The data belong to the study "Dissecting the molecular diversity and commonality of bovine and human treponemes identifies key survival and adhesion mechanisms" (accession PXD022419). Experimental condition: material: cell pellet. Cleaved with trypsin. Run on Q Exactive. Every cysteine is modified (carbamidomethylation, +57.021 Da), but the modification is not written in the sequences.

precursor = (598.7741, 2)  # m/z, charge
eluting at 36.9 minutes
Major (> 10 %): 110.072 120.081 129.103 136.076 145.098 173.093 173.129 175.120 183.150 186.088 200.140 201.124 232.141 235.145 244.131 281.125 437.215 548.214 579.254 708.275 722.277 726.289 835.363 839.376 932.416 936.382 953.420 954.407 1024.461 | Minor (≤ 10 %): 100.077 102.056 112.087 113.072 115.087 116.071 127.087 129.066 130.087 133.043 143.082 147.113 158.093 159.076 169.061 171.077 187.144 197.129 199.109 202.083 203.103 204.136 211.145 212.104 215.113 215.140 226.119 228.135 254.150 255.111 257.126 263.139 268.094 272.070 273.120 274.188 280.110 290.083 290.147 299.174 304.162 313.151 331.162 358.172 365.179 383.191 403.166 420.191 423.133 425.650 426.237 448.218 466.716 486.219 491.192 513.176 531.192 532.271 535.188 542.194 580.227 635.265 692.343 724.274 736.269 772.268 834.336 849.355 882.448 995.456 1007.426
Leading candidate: TAANLECFDR (0.99)
Mods: only the fixed ones | Elemental formula: C49H77N15O18S | Calculated monoisotopic mass: 1195.5292 Da | Error: +3.7 ppm | Cleavages seen: 7 of 9 | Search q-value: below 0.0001 | Protein match: 4Fe4S-binding SPASM domain-containing protein (HMPREF9195_02110, A0AA87NKL4) | Observed mass: 1195.534 Da
Fragment annotation: 102.056 -> Imm-E; 112.087 -> Imm-R-NH3; 115.087 -> int(AA-CO); 120.081 -> Imm-F; 133.043 -> Imm-C(cam); 143.082 -> int(AA); 145.098 -> a2; 158.093 -> y1-NH3; 173.093 -> b2; 175.120 -> y1; 186.088 -> int(AN); 200.140 -> int(NL-CO); 226.119 -> b3-H2O; 228.135 -> int(NL); 244.131 -> b3; 257.126 -> int(AAN); 272.070 -> int(EC-H2O); 273.120 -> y2-NH3; 290.083 -> int(EC); 290.147 -> y2; 299.174 -> int(ANL); 358.172 -> b4; 403.166 -> int(LEC); 420.191 -> y6²⁺; 423.133 -> int(CFD); 437.215 -> y3; 580.227 -> y4-NH3; 708.275 -> y5-H2O; 726.289 -> y5; 839.376 -> y6; 936.382 -> y7-NH3; 953.420 -> y7; 1007.426 -> y8-NH3; 1024.461 -> y8